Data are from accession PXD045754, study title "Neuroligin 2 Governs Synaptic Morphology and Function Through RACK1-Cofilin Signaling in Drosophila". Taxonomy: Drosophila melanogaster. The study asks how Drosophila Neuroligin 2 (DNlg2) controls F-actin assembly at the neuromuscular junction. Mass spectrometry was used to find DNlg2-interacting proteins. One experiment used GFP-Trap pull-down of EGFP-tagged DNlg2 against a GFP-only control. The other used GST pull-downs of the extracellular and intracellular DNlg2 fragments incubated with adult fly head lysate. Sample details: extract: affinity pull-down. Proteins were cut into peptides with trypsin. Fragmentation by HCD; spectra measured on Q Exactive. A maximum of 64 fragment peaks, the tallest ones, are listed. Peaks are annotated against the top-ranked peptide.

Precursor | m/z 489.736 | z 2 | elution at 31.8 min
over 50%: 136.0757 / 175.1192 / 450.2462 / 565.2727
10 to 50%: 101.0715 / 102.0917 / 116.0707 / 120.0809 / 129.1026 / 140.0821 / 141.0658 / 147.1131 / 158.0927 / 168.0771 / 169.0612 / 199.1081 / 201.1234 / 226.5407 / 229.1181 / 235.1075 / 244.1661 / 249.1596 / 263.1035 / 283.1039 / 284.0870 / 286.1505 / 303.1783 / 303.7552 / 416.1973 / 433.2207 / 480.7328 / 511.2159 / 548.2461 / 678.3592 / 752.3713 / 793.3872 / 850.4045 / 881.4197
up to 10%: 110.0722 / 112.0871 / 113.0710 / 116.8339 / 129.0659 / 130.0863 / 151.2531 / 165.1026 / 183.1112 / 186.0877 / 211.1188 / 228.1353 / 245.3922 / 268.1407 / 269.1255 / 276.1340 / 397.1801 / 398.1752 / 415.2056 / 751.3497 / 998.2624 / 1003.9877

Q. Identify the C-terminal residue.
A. Arginine (R)

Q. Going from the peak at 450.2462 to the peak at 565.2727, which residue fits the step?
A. Observed difference: 115.0265. Matching residue: aspartate (D). Residue mass: 115.0269.

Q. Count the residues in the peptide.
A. It has 8 residues.

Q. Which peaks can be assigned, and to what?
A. y1 +R (175.1192) | y2 +Q (303.1783) | y3 +F (450.2462) | y4 +D (565.2727) | y5 +L (678.3592) | y6 +D (793.3872) | y7 +G (850.4045) | b2 +QG (186.0877) | y2-17 (286.1505) | y3-17 (433.2207) | y4-17 (548.2461) | b2-18 (168.0771) | b2-17 (169.0612) | b3-18 (283.1039) | b3-17 (284.0870) | b5-18 (511.2159) | a1 (101.0715) | a2 (158.0927) | precursor-18^2+ (480.7328) | internal DL-28 (201.1234) | internal DL (229.1181) | internal DF-28 (235.1075) | internal DF (263.1035) | internal FQ (276.1340) | immonium R-17 (112.0871) | immonium F (120.0809)

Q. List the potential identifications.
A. QGDLDFQR
Reliability: high, 99%